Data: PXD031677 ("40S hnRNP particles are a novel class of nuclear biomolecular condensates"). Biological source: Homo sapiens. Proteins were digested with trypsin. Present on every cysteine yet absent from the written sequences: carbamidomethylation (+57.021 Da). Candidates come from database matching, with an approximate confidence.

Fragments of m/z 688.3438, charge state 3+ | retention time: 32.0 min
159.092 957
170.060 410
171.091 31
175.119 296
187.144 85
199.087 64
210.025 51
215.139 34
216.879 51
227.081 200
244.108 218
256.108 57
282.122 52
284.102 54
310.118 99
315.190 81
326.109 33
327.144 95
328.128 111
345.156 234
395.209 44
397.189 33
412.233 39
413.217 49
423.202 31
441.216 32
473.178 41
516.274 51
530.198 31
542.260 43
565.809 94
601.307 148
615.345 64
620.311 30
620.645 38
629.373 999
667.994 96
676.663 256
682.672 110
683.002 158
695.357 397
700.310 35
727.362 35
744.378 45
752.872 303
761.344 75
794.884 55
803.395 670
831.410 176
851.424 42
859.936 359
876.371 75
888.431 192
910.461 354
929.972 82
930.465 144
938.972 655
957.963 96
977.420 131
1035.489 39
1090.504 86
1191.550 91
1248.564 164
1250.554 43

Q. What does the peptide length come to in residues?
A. 17 residues long.

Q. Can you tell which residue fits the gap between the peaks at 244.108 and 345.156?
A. The separation is 101.048, consistent with threonine (T) at residue mass 101.048.

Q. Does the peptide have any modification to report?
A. Nope.

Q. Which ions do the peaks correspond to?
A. 175.119 is y1 +R, 629.373 is y5, 315.190 is y5^2, 516.274 is y8^2 +MRD, 565.809 is y9^2 +V, 615.345 is y10^2 +V, 695.357 is y11^2 +C, 752.872 is y12^2 +D, 803.395 is y13^2 +T, 859.936 is y14^2 +L, 910.461 is y15^2 +T, 938.972 is y16^2 +G, 244.108 is b2 +WG, 345.156 is b3 +T, 794.884 is y13-NH3^2, 851.424 is y14-NH3^2, 929.972 is y16-H2O^2, 930.465 is y16-NH3^2, 327.144 is b3-H2O, 682.672 is precursor-NH3^3, 187.144 is int TL-CO, 215.139 is int TL, 159.092 is imm. W, 683.002 is precursor-NH3^3 M+1

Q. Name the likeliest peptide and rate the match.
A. WGTLTDCVVMRDPQTKR
Match confidence: near certain, 99%
Alternative assignments: nothing close

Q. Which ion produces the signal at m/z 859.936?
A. The peak at m/z 859.936 is y14^2: the last 14 residues (LTDCVVMRDPQTKR), charge 2+.

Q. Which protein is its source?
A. Heterogeneous nuclear ribonucleoprotein A3 (HNRNPA3, P51991), residues 58 to 74.

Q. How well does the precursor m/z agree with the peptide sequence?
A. The expected m/z is 688.3435, making the error +0.4 ppm.